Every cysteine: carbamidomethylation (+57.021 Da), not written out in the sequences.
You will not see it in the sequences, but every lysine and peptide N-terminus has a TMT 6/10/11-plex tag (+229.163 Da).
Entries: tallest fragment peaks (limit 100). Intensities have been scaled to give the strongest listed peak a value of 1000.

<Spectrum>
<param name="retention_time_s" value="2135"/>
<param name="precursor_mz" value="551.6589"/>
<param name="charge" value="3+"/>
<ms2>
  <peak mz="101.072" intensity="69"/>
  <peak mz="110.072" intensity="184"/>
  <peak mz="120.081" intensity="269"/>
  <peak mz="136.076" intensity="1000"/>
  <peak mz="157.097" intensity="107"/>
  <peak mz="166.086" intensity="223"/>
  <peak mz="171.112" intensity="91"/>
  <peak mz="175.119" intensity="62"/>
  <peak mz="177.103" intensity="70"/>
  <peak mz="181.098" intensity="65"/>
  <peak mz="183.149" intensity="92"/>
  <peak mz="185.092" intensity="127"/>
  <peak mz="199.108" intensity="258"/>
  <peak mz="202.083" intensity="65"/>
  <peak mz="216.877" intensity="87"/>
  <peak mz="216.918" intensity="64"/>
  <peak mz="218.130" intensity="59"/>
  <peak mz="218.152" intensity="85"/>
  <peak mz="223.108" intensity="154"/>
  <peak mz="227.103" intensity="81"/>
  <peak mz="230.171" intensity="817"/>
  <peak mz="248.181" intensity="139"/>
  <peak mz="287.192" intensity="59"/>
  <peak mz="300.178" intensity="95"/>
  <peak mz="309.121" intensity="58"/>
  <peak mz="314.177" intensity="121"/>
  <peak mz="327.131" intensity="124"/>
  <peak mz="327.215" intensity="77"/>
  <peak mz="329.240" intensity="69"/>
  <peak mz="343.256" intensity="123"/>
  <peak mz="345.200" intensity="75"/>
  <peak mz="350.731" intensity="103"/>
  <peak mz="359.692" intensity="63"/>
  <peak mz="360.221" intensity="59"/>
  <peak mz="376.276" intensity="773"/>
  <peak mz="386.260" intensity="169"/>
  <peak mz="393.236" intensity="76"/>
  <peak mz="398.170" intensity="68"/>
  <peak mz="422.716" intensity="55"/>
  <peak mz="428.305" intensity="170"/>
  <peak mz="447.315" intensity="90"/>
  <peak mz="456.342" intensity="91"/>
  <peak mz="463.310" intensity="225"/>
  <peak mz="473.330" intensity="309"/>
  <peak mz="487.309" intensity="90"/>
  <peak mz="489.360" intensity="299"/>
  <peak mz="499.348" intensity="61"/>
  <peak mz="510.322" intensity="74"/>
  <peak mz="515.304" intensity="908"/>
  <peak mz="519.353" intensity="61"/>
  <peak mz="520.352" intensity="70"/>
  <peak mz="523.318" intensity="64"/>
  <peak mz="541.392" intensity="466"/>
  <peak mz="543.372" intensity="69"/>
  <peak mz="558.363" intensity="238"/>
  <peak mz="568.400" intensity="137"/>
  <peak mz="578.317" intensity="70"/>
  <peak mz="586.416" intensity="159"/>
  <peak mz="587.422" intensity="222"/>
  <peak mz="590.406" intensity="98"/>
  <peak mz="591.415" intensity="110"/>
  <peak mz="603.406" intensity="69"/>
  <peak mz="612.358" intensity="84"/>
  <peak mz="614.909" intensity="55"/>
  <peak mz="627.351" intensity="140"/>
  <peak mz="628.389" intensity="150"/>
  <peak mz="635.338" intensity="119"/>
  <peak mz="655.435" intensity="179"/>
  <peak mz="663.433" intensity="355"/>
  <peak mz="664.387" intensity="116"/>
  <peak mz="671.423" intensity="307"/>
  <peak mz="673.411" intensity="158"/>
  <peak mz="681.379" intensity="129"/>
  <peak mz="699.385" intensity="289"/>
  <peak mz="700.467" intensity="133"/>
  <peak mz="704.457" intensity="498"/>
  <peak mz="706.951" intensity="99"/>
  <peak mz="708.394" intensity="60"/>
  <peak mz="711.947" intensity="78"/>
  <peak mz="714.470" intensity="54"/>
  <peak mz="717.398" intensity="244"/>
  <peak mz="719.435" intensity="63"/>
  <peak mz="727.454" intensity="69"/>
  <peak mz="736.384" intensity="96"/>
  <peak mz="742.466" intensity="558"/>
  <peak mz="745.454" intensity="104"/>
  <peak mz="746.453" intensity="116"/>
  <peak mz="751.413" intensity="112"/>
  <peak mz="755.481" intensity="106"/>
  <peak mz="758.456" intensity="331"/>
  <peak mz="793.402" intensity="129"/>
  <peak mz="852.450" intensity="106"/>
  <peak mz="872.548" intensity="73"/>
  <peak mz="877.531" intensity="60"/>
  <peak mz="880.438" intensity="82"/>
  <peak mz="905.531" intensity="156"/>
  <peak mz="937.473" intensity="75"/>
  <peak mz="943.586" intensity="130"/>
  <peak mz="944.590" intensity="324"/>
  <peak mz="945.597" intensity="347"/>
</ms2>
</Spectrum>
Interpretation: VVLYPTSNSSK - high
Molecular formula: C69[13C]8H127N15[15N]2O22
Precursor error: -0.1 ppm
Bond coverage: 9 of 10
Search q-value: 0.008
Peaks accounted for: {"376.276": "y1", "463.310": "y2", "664.387": "y4", "751.413": "y5", "852.450": "y6", "329.240": "b1", "428.305": "b2", "541.392": "b3", "704.457": "b4", "136.076": "imm. Y", "230.171": "whole tag"}

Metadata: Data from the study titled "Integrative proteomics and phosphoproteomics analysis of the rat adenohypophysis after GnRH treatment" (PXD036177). organism=Rattus norvegicus. Sample details: material: adenohypophysis; multiplexed conditions: negative control and GnRH (gonadorelin) treated. Enzyme used for proteolysis: trypsin. Instrument: Q Exactive HF, HCD.